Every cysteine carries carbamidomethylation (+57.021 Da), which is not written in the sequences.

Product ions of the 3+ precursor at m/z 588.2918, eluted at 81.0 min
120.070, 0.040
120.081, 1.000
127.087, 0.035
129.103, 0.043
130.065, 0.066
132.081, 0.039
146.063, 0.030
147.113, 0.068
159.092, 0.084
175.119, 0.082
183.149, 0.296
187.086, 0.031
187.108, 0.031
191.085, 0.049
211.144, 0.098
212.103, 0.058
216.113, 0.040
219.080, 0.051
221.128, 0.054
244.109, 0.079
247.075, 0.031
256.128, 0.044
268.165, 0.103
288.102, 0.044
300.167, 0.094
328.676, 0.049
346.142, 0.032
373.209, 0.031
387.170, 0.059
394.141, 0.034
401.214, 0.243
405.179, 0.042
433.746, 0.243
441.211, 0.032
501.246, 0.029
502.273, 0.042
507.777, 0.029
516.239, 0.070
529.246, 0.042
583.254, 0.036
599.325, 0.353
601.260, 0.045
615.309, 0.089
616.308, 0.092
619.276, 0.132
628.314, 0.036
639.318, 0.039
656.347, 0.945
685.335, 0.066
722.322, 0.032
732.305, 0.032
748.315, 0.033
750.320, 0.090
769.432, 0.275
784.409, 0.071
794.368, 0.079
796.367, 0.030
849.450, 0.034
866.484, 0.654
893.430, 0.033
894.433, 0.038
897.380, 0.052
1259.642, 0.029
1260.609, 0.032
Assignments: imm F (120.081) | y1 (175.119) | internal PI-CO (183.149) | internal SV (187.108) | a2 (191.085) | internal PI (211.144) | internal PN (212.103) | b2 (219.080) | internal DM (247.075) | internal PIG (268.165) | b3-H2O (288.102) | y5++ (300.167) | y6++ (328.676) | internal VDM (346.142) | internal SSVV (373.209) | b4-H2O (387.170) | internal DMF (394.141) | b4 (405.179) | y8++ (433.746) | y4 (502.273) | y5 (599.325) | b6-H2O (601.260) | b6 (619.276) | y6-NH3 (639.318) | y6 (656.347) | a7 (722.322) | b7-H2O (732.305) | b7 (750.320) | y7 (769.432) | y8-NH3 (849.450) | y8 (866.484) | b8 (897.380)
Ranking:
1. MSSVVDMFPIGPNNVR, near certain
Chemical formula: C76H123N21O23S2 | Source protein: Collagen alpha-5(VI) chain (Col6a5, A0A0G2JTX7) | Location: 491-506 | Observed mass: 1761.854 Da | Specificity: one end was not made by the enzyme

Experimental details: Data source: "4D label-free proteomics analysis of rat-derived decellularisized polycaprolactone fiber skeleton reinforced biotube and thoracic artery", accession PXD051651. The sample was taken from Rattus norvegicus. Sample conditions: material: decellularized polycaprolactone fiber reinforced biotube. Enzyme used for proteolysis: trypsin. The peptide ions were fragmented by HCD; the mass spectrometer was Orbitrap Fusion.